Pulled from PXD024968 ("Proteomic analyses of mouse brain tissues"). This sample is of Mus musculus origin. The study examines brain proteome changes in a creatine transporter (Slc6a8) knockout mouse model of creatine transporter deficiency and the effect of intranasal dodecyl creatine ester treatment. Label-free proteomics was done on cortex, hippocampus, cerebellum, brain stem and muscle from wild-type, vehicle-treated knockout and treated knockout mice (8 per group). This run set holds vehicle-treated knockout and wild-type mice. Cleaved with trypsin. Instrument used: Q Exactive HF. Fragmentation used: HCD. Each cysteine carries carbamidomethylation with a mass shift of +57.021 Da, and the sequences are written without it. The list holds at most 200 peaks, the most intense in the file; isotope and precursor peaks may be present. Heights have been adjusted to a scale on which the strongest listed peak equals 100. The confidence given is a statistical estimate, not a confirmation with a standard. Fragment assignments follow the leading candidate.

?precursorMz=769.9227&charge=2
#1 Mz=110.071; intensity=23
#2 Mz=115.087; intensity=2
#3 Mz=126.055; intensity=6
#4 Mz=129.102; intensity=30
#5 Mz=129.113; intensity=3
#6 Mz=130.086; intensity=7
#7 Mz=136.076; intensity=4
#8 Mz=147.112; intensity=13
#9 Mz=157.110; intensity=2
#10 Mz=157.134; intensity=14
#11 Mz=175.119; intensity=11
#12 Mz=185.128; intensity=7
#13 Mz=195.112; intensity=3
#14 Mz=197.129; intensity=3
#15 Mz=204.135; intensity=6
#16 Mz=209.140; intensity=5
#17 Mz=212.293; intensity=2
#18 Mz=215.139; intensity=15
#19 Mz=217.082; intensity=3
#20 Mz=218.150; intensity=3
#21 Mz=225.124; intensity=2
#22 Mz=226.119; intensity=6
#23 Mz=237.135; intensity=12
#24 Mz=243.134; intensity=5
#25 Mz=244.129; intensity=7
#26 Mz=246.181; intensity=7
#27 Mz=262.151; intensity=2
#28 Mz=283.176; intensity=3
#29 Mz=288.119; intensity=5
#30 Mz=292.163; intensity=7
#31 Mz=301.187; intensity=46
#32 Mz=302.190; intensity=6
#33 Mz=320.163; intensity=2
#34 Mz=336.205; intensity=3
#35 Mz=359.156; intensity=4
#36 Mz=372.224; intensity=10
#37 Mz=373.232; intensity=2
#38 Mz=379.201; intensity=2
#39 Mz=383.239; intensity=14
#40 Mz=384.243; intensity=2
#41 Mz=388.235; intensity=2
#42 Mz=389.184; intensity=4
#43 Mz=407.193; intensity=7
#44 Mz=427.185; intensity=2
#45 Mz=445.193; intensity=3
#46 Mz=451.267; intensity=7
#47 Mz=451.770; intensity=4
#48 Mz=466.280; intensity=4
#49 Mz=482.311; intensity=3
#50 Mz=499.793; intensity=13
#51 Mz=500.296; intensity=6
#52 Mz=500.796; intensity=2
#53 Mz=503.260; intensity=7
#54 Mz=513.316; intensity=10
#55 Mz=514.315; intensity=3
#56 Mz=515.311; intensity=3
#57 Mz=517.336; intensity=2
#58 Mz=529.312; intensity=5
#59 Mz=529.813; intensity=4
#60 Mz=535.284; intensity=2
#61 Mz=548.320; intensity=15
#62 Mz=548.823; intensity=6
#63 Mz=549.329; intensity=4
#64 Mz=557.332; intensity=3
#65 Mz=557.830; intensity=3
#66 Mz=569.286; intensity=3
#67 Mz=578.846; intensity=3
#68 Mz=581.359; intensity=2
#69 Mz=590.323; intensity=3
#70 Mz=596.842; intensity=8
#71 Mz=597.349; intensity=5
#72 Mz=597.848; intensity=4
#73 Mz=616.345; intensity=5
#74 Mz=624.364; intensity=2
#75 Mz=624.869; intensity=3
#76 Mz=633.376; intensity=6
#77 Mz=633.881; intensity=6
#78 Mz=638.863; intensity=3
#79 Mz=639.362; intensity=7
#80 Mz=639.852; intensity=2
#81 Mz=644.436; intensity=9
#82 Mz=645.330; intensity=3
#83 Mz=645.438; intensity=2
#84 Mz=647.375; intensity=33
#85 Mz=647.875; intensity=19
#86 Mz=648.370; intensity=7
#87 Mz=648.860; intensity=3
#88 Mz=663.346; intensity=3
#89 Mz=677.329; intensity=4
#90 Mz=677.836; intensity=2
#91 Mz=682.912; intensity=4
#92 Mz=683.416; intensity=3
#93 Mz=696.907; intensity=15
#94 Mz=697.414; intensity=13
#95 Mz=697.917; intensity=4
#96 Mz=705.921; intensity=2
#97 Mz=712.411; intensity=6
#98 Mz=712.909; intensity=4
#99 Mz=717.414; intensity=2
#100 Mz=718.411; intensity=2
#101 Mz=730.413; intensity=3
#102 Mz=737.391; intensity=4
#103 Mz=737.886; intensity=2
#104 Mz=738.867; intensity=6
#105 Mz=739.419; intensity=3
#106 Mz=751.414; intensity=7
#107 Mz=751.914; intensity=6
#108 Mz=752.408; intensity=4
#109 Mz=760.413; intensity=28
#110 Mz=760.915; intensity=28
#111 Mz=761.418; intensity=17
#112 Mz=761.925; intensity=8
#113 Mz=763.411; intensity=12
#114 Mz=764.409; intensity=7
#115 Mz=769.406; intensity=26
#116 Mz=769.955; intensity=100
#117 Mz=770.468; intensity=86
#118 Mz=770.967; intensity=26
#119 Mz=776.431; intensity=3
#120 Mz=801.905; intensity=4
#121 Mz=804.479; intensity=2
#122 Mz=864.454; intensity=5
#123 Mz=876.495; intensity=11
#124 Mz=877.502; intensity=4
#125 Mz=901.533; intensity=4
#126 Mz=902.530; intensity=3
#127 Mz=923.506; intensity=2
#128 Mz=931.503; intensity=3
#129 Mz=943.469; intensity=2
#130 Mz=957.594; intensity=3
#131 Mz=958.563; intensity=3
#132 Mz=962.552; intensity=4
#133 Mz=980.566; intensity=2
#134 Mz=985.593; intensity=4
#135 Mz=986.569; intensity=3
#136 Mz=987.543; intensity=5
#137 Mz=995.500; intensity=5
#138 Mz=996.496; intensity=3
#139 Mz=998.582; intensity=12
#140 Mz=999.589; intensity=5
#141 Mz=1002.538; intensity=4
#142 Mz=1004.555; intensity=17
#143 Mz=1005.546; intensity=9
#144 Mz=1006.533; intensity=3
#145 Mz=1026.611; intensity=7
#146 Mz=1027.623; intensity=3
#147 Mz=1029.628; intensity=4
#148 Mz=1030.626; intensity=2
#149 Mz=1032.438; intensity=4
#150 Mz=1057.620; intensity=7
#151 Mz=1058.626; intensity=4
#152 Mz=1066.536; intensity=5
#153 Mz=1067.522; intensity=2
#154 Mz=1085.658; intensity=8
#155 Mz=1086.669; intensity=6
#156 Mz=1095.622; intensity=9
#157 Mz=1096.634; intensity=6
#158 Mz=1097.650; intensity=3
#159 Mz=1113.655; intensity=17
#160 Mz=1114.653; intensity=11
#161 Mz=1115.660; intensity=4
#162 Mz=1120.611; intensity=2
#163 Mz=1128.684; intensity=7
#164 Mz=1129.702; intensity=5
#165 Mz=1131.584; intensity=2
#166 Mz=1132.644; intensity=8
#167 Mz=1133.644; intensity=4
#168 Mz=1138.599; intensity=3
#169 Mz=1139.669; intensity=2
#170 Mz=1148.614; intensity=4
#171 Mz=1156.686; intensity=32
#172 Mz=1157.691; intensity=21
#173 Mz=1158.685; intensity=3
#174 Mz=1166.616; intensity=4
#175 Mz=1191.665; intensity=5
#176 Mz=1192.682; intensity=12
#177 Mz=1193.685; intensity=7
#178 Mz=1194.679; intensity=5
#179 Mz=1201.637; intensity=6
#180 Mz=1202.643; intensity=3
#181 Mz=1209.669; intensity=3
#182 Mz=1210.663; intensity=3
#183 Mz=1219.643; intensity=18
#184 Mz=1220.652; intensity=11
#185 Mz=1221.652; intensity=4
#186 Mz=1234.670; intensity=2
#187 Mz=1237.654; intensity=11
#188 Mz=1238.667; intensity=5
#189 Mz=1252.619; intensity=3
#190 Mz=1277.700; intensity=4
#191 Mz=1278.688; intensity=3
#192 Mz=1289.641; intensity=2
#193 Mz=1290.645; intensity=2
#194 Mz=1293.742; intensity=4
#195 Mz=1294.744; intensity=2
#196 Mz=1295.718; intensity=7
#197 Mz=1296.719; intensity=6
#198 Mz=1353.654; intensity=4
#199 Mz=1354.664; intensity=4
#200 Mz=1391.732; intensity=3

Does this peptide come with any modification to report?
No, nothing to report.

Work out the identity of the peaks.
175.119 is y1 +R, 503.260 is y5, 616.345 is y6 +L, 763.411 is y7 +F, 876.495 is y8 +I, 1004.555 is y9 +Q, 1132.644 is y10 +K, 1295.718 is y11 +Y, 712.411 is y12++ +K, 244.129 is b2 +DK, 407.193 is b3 +Y, 535.284 is b4 +K, 663.346 is b5 +Q, 776.431 is b6 +I, 923.506 is b7 +F, 157.110 is y1-H2O, 1277.700 is y11-H2O, 639.362 is y11-H2O++, 639.852 is y11-NH3++, 226.119 is b2-H2O, 389.184 is b3-H2O, 645.330 is b5-H2O, 379.201 is a3, 129.113 is imm(R), 136.076 is imm(Y), 712.909 is y12++ M+1, 764.409 is y7 M+1, 877.502 is y8 M+1, 1133.644 is y10 M+1, 1296.719 is y11 M+1

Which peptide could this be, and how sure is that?
DKYKQIFLGGVDR
Confidence: firm

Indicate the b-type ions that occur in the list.
b2, b3, b4, b5, b6 and b7.

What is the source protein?
ADP/ATP translocase 1 (Slc25a4, P48962), residues 93 to 105.

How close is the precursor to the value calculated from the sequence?
Calculated m/z: 769.9199; error: +3.6 ppm.

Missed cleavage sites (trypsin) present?
The peptide has 2, after K2 and K4.